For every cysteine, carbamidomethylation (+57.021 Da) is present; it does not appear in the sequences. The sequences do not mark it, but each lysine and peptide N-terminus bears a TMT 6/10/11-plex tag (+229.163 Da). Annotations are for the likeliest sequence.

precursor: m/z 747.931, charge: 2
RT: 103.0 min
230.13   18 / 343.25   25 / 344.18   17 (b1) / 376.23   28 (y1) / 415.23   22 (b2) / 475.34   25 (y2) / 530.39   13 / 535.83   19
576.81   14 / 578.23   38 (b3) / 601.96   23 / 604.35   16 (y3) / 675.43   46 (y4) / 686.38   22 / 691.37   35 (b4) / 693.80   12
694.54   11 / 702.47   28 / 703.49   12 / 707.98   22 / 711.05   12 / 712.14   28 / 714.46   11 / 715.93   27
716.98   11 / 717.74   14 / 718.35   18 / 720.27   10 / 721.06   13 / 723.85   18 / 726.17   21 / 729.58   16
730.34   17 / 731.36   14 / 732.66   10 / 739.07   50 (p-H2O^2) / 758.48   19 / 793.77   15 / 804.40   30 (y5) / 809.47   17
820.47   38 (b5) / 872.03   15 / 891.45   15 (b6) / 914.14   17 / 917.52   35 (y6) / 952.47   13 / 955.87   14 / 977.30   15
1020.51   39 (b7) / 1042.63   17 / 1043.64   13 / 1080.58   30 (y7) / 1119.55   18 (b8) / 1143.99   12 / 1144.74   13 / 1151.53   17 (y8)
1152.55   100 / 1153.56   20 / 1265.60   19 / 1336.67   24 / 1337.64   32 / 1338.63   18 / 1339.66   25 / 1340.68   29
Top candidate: NAYIEAEVK
How sure: 0.99
PTMs: only the fixed ones | Molecular formula: C62[13C]8H113N13[15N]2O20 | Source protein: Myosin, heavy chain 15 (Myh15, E9Q264) | Location: 40-48 | Precursor neutral mass: 1493.847 Da | Residues whose order the peaks leave open: none

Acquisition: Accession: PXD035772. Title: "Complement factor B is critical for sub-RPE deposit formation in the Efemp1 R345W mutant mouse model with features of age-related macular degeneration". The sample derives from Mus musculus. The digest was prepared with trypsin. Note that the data were acquired on Orbitrap Fusion Lumos with CID fragmentation. Fragment m/z values are accurate only to about 0.5.